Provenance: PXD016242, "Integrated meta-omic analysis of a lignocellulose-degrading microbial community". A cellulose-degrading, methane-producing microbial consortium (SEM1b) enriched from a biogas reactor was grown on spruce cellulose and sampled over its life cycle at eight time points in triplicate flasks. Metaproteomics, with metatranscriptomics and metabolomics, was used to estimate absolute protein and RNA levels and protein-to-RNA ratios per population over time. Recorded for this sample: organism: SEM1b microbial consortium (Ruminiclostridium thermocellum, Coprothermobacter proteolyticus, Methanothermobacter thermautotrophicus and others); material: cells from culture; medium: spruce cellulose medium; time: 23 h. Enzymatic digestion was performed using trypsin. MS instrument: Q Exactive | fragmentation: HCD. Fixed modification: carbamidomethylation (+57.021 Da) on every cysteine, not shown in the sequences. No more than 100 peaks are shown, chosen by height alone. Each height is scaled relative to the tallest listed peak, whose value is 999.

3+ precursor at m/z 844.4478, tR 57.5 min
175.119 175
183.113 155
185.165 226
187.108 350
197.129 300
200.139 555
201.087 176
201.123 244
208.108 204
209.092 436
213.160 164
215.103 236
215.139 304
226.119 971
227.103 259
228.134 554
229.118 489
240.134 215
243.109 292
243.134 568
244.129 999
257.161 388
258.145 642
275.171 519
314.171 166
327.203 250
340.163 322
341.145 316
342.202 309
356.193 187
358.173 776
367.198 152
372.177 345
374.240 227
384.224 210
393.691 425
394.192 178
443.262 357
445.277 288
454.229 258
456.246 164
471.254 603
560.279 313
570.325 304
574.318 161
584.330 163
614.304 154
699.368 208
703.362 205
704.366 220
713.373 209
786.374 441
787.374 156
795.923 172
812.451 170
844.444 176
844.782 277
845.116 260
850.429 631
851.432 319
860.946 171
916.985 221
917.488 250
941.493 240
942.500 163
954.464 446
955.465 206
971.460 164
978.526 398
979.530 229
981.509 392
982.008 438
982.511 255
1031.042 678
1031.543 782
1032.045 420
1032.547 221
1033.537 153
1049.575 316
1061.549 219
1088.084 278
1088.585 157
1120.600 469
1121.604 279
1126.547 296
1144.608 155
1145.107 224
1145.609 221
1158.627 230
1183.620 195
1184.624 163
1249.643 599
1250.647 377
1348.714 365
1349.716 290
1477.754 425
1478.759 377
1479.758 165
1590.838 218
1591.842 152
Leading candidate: DKNIVELEIEVEAAKFEEAVQK
Confidence: 99%
Modifications: none
Molecular formula: C112H183N27O39
Mass error: +1.9 ppm
Cleavages seen: 18 of 21
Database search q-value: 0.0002
Protein: Trigger factor (tig, A3DJ09)
Residues: 9-30
Organism: Acetivibrio thermocellus
Observed mass: 2530.322 Da
Fragment assignments:
internal IV-CO: 185.165
internal AK: 200.139
internal EA: 201.087
internal VE-CO: 201.123
internal IV: 213.160
internal EL-CO: 215.139
b2-H2O: 226.119
b2-NH3: 227.103
internal NI: 228.134
internal VE: 229.118
internal EL: 243.134
b2: 244.129
y2-H2O: 257.161
y2-NH3: 258.145
y2: 275.171
internal NIV: 327.203
b3-H2O: 340.163
b3-NH3: 341.145
internal IVE: 342.202
b3: 358.173
internal ELE: 372.177
y3: 374.240
a4: 443.262
y4: 445.277
b4-NH3: 454.229
internal NIVE: 456.246
b4: 471.254
b5: 570.325
y5: 574.318
b6: 699.368
y6: 703.362
y14++: 795.923
b7: 812.451
parent+++: 844.444
parent+++ iso1: 844.782
parent+++ iso2: 845.116
y7: 850.429
y7 iso1: 851.432
y16++: 916.985
y16++ iso1: 917.488
b8: 941.493
b8 iso1: 942.500
y8: 978.526
y8 iso1: 979.530
y17++: 981.509
y17++ iso1: 982.008
y17++ iso2: 982.511
y18++: 1031.042
y18++ iso1: 1031.543
y18++ iso2: 1032.045
y18++ iso3: 1032.547
y10: 1120.600
y10 iso1: 1121.604
y20++: 1144.608
y20++ iso1: 1145.107
y20++ iso2: 1145.609
b10: 1183.620
b10 iso1: 1184.624
y11: 1249.643
y11 iso1: 1250.647
y12: 1348.714
y12 iso1: 1349.716
y13: 1477.754
y13 iso1: 1478.759
y13 iso2: 1479.758
y14: 1590.838
y14 iso1: 1591.842